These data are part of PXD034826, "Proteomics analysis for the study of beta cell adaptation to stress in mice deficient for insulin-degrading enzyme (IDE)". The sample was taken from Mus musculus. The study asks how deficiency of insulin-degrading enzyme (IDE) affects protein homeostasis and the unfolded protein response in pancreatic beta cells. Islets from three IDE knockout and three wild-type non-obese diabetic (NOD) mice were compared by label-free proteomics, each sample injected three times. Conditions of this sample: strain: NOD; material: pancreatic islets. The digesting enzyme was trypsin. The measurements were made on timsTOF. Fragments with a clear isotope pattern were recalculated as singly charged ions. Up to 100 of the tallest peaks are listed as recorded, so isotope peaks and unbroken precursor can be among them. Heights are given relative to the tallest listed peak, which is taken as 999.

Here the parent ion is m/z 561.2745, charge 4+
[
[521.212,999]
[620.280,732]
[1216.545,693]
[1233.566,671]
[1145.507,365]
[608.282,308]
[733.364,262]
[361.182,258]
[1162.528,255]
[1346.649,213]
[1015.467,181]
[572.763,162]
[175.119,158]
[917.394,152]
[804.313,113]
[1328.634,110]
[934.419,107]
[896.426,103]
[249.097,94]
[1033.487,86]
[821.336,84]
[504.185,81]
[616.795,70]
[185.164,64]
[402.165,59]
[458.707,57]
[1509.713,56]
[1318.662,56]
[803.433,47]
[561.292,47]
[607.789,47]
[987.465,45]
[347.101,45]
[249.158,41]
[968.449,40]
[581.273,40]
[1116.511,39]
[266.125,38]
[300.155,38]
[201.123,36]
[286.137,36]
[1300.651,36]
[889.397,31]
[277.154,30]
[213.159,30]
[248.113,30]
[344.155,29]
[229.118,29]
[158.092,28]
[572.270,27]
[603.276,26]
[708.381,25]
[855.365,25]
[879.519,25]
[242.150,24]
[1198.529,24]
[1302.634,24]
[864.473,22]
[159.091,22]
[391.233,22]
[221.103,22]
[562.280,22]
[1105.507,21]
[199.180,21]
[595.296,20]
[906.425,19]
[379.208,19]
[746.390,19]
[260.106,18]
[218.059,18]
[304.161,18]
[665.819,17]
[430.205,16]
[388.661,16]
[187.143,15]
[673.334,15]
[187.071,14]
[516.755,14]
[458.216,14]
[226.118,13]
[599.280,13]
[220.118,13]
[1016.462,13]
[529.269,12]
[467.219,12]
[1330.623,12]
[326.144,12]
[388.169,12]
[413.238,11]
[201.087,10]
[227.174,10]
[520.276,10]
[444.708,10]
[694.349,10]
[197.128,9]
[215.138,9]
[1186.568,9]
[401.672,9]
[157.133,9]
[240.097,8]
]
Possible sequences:
1. QHLC[+47.9847]GPHLVEALYLVC[+57.0215]GER (very likely, 85%)
Chemical formula: C96H152N28O30S2; Calculated mass: 2241.0671 Da; Precursor mass error: +0.8 ppm; Intensity explained: 86%; Organism: Mus musculus; Observed mass: 2241.069 Da; Order not fixed by the main ion series: Q1-H2, C4-P6
Peak annotations:
175.12	y(1)
304.16	y(2)
361.18	y(3)
521.21	y(4)
620.28	y(5)
733.36	y(6)
896.43	y(7)
520.28	y(13)^3
266.13	b(2)
379.21	b(3)
821.34	b(7)
934.42	b(8)
1033.49	b(9)
1162.53	b(10)
1233.57	b(11)
1346.65	b(12)
1509.71	b(13)
158.09	y(1)-17
344.16	y(3)-17
504.19	y(4)-17
248.11	b(2)-18
249.10	b(2)-17
804.31	b(7)-17
402.17	b(7)-18^2
917.39	b(8)-17
458.71	b(8)-18^2
1015.47	b(9)-18
1145.51	b(10)-17
572.76	b(10)-18^2
1216.55	b(11)-17
608.28	b(11)-18^2
1328.63	b(12)-18
906.43	a(8)
1318.66	a(12)
185.16	internal-LV-28
187.07	internal-GE
201.09	internal-EA
201.12	internal-VE-28
213.16	internal-LV
218.06	internal-C[+57.0215]G
229.12	internal-VE
249.16	internal-LY-28
260.11	internal-VC[+57.0215]
277.15	internal-LY
300.16	internal-VEA
347.10	internal-C[+57.0215]GE
413.24	internal-LVEA
1016.46	b(9)-18 M+1